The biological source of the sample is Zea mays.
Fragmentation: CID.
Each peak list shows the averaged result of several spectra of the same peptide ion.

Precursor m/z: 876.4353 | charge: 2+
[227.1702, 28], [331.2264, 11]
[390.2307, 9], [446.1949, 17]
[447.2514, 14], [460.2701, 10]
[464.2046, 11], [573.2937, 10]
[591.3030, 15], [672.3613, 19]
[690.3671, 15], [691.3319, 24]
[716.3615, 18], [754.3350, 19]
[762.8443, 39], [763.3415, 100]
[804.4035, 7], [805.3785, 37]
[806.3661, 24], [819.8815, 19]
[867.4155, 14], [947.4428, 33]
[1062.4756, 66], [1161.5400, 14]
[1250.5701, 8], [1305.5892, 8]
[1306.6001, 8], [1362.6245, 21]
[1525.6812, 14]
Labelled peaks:
- 331.23: y3
- 460.27: y4
- 691.33: y6
- 947.44: y9
- 1062.48: y10
- 1161.54: y11
- 1305.59: y13
- 1362.62: y14
- 1525.68: y15
- 763.34: y15++
- 819.88: y16++
- 227.17: b2
- 390.23: b3
- 447.25: b4
- 591.30: b6
- 690.37: b7
- 805.38: b8
- 754.34: y15-H2O++
- 573.29: b6-H2O
- 672.36: b7-H2O
- 867.42: precursor-H2O++
- 1306.60: y13 13C
Candidate: IIYGGSVN(+0.98)AANC(+57.02)AELAK, likely, 80%; IIYGGSVNAAN(+0.98)C(+57.02)AELAK, long shot, 20%
Too few site-determining ions to place the modification firmly.